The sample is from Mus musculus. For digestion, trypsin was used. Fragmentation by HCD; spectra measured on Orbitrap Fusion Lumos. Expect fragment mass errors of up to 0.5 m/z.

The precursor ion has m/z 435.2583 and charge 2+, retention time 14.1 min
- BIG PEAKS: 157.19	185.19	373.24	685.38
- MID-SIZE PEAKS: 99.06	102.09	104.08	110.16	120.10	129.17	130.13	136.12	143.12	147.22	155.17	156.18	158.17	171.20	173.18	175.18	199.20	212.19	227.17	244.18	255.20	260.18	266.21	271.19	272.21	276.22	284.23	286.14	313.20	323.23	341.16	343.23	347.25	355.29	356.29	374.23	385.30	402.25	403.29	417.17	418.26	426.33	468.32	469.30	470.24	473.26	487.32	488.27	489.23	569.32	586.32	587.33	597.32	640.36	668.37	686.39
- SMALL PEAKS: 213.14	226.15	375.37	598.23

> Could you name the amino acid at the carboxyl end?
Lysine, written K.

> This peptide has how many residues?
Length: 8 residues.

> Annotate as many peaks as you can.
y1	147.22
y2	276.22
y3	373.24
y4	487.32
y4^2	244.18
y5	586.32
y6	685.38
y6^2	343.23
b2	185.19
b3	284.23
y1-18	129.17
y4-17	470.24
y5-17	569.32
y6-17	668.37
b3-18	266.21
a2	157.19
prec-18^2	426.33
y3 isotope	374.23
y4 isotope	488.27
y5 isotope	587.33
y6 isotope	686.39

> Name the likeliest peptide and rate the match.
1. AIVVNPEK | 99%

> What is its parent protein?
Low-density lipoprotein receptor-related protein 6 (Lrp6, O88572), residues 1061 to 1068.

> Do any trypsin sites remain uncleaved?
It has none.